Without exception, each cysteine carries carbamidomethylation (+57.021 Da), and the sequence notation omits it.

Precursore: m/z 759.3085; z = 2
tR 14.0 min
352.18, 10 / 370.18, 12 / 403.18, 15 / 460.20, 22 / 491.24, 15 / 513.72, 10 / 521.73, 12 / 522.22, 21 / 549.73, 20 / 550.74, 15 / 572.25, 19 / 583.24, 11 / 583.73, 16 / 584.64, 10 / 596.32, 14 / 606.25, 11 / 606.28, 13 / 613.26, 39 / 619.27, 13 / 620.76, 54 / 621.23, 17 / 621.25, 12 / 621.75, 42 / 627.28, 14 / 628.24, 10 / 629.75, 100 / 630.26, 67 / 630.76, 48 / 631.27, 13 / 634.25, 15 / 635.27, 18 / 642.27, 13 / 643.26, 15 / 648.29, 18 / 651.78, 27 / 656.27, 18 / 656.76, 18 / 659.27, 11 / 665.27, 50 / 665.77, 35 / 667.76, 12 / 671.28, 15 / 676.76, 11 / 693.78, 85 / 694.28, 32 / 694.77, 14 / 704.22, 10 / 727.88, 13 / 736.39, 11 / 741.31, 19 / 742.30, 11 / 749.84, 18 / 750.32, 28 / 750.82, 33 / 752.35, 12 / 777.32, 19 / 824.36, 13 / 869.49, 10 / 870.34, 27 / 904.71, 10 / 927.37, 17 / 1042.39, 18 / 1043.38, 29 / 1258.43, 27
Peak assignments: 629.75 is b11++; 693.78 is b13++; 665.27 is b12++; 613.26 is b5; 750.32 is precursor-H2O++; 1258.43 is b11; 870.34 is b7; 777.32 is y8; 741.31 is b6; 1042.39 is b9; 648.29 is y7; 927.37 is b8; 643.26 is y12++; 370.18 is b3; 742.30 is b6 iso1; 352.18 is b3-H2O
Potential peptides:
- TMHQDQEGDTDAGL: 0.99
Molecular formula: C59H92N18O27S | Mass error: -5.0 ppm | Bond coverage: 10 of 13 | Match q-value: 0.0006

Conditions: The origin of the sample is Homo sapiens. Conditions of this sample: material: neural retina; clinical group: healthy (no visual impairment). Proteins were subjected to digestion with chymotrypsin. The mass spectrometer was timsTOF Pro 2. Fragment tolerance: 0.5 m/z.